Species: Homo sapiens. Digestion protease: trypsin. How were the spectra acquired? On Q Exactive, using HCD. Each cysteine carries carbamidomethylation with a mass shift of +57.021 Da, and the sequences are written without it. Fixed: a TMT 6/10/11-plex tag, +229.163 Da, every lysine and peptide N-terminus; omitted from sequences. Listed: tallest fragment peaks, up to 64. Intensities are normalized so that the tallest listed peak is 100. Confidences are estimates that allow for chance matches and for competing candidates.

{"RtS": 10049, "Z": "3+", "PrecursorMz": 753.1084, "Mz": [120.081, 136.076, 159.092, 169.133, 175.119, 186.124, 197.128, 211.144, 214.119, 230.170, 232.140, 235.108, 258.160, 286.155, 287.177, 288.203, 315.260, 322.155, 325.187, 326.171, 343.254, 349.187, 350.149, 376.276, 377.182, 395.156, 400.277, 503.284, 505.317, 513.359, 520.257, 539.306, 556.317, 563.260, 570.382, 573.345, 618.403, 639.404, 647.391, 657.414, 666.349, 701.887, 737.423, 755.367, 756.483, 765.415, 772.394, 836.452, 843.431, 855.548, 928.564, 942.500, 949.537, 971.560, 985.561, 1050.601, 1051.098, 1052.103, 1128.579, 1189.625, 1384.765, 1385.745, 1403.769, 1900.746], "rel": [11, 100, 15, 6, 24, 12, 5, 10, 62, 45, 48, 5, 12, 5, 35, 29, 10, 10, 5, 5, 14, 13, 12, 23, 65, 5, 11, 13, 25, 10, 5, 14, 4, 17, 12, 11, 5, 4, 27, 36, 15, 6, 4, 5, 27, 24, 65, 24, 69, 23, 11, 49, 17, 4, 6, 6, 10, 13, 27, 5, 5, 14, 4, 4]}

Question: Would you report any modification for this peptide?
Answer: Negative.

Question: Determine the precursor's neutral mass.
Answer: 2256.303 Da, i.e. (m/z − 1.00728) × 3.

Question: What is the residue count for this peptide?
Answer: Residue count: 18.

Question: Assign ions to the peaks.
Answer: 175.119 is y1 +R | 288.203 is y2 +L | 573.345 is y4 +RE | 287.177 is y4^2+ | 539.306 is y8^2+ | 701.887 is y11^2+ +PVE | 343.254 is b1 +L | 400.277 is b2 +G | 513.359 is b3 +L | 570.382 is b4 +G | 657.414 is b5 +S | 756.483 is b6 +V | 855.548 is b7 +V | 985.561 is b16^2+ | 556.317 is y4-NH3 | 1189.625 is y9-NH3 | 1384.765 is y11-H2O | 1385.745 is y11-NH3 | 639.404 is b5-H2O | 315.260 is a1 | 326.171 is int PVE | 136.076 is imm Y | 230.170 is cleaved tag

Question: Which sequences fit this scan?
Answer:
#1 LGLGSVVPVEYLLDRELR, 0.99

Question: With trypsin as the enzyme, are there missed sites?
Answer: 1 (after R15).

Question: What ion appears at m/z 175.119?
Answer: Ion y1 is the peak at m/z 175.119: the last residue (R), charge 1+.